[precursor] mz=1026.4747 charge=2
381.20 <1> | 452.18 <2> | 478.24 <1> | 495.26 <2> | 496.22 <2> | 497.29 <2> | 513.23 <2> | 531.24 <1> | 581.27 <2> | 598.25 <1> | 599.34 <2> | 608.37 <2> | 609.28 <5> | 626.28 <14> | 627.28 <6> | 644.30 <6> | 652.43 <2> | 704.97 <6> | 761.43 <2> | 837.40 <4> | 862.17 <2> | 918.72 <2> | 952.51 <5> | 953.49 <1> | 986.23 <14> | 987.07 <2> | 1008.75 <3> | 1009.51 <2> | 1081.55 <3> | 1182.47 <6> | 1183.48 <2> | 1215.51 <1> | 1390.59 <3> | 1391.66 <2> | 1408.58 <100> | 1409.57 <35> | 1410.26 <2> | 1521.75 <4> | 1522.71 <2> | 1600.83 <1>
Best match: ESISNIPETEN(deam)GQAEAFSK, 99%
PTMs: deamidation on N11; Chemical formula: C86H134N22O36; Monoisotopic mass: 2050.9331 Da; Mass error: +0.8 ppm; Matched intensity: 79%; Cleavages seen: 11 of 18; Precursor neutral mass: 2050.935 Da; Residues the ladder does not order: E1-I3, S4-N5, P7-E8, G12-Q13, F17-K19
Ion assignments:
ion	m/z
y3+	381.20
y4+	452.18
y5+	581.27
y6+	652.43
y8+	837.40
y9+	952.51
y10+	1081.55
y11+	1182.47
y13+	1408.58
y13++	704.97
y14+	1521.75
y16++	862.17
b5+	531.24
b6+	644.30
b11+	1215.51
y13-H2O+	1390.59
b5-H2O+	513.23
b6-H2O+	626.28
y11+ isotope	1183.48
y13+ isotope	1409.57
y14+ isotope	1522.71

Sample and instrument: Digest: trypsin. These are CID spectra acquired on LTQ Orbitrap Velos. Fragment masses are of low resolution, good to about 0.5 m/z.